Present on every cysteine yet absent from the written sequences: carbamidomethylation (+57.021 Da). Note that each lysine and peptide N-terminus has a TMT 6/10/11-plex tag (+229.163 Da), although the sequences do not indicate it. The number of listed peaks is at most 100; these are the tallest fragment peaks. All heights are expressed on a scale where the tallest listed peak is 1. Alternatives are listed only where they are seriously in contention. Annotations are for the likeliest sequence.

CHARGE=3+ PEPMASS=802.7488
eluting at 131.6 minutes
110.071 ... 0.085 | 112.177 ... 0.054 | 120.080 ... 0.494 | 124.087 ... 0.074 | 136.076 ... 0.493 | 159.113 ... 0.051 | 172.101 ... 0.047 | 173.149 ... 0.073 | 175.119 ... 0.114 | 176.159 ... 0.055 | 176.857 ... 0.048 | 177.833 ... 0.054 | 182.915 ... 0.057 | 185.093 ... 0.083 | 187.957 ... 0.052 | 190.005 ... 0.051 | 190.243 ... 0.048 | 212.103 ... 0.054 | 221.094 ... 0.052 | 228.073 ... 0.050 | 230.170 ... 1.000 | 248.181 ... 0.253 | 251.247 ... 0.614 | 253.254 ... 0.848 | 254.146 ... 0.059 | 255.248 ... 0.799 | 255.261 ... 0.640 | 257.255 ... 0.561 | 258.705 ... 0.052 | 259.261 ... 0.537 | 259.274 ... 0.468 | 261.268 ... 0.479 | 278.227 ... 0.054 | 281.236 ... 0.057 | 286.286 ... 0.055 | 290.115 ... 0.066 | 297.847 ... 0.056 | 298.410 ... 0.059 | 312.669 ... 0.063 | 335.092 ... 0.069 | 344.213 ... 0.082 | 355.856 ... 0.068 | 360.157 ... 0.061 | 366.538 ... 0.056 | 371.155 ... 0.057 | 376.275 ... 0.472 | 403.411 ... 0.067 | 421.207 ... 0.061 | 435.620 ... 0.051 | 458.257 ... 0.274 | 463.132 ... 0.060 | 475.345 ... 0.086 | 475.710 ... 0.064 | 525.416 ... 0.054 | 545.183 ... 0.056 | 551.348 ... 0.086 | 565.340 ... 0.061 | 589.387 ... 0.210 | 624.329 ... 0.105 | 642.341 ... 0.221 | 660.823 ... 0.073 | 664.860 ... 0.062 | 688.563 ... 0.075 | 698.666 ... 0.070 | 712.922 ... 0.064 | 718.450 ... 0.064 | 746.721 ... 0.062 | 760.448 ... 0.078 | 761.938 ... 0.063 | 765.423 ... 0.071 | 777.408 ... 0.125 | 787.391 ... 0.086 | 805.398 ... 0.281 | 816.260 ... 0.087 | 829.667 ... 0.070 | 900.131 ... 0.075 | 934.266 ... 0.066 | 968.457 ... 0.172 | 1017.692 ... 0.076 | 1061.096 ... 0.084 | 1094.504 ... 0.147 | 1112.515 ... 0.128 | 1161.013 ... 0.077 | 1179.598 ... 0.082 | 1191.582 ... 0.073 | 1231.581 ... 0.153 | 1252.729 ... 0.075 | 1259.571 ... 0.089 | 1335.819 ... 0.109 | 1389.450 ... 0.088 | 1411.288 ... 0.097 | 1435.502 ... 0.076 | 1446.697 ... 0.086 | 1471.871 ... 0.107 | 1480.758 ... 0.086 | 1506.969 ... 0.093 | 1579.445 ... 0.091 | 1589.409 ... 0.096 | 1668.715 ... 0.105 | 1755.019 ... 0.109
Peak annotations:
376.275	y1 +K
475.345	y2 +V
589.387	y3 +N
344.213	b1 +N
458.257	b2 +N
642.341	b4 +PS
805.398	b5 +Y
968.457	b6 +Y
1112.515	b8 +GS
1259.571	b9 +F
624.329	b4-H2O
787.391	b5-H2O
1094.504	b8-H2O
777.408	a5
120.080	Imm-F
136.076	Imm-Y
230.170	whole tag
Best hit: NNPSYYGSFLDTTQNVK
Match confidence: very high, 99%
Runners-up: nothing close
Mods: only the fixed ones | Precursor error: -1.0 ppm | Bond coverage: 10 of 16 | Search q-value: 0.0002 | Source protein: Uncharacterized protein (MGAL_10B076943, A0A8B6DNQ8) | Residues: 2068-2084 | Protein's organism: Mytilus galloprovincialis

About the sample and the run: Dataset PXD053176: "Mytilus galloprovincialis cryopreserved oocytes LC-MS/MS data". Taxonomy: Mytilus galloprovincialis. The sample: material: oocytes; multiplexed conditions: seawater control, DMSO 1.5 M, ethylene glycol 1.5 M, each cryoprotectant with flash freezing or monitored slow freezing; fraction: 5. Enzymatic digestion was performed using trypsin. Analysis was carried out on LTQ Orbitrap Elite.